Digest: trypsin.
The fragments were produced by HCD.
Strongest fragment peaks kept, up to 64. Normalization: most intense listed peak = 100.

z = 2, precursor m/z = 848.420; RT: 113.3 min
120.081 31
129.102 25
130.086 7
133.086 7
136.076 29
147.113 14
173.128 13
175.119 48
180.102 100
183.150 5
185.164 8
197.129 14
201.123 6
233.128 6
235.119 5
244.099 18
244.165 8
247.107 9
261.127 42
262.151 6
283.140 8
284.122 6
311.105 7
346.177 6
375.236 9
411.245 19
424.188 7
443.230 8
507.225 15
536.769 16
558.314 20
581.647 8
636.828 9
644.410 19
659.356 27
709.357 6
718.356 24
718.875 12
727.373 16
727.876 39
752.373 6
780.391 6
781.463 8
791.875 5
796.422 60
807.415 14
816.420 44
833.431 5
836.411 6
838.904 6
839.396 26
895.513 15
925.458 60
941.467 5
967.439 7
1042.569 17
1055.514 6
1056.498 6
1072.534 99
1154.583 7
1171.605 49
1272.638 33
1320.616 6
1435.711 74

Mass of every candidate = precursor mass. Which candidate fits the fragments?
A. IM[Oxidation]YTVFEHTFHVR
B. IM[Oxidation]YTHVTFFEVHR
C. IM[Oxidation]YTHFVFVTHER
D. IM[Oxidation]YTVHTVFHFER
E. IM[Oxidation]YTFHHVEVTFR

The answer is IM[Oxidation]YTVFEHTFHVR, option A. Matched b and y ions per candidate: 16 for A, 10 for B, 11 for C, 11 for D and 9 for E.

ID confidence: 0.90
Fragment annotation: 120.081 = imm(F), 136.076 = imm(Y), 173.128 = int(TV-CO), 175.119 = y1, 197.129 = b2-CH4SO, 201.123 = int(TV), 233.128 = a2, 261.127 = b2, 311.105 = int(M[Oxidation]Y), 411.245 = y3, 424.188 = b3, 507.225 = b4-H2O, 536.769 = y8(2+), 558.314 = y4, 636.828 = y10(2+), 659.356 = y5, 709.357 = y11-H2O(2+), 718.356 = y11(2+), 791.875 = y12(2+), 796.422 = y6, 816.420 = precursor-CH4SO(2+), 925.458 = y7, 1055.514 = y8-NH3, 1072.534 = y8, 1154.583 = y9-NH3, 1171.605 = y9, 1272.638 = y10, 1435.711 = y11